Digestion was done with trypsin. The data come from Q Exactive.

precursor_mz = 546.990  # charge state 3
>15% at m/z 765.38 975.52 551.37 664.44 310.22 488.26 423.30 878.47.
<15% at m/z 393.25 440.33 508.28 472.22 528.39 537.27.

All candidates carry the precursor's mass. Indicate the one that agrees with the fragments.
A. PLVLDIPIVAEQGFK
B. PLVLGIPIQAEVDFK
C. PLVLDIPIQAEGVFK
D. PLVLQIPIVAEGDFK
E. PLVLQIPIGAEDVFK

The answer is E, PLVLQIPIGAEDVFK. The b and y ion matches total 2 for A, 3 for B, 3 for C, 8 for D and 10 for E.

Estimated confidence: confident
Peaks accounted for: y3 393.25, y4 508.28, y7 765.38, y8 878.47, y9 975.52, y9^2 488.26, b3 310.22, b4 423.30, b5 551.37, b6 664.44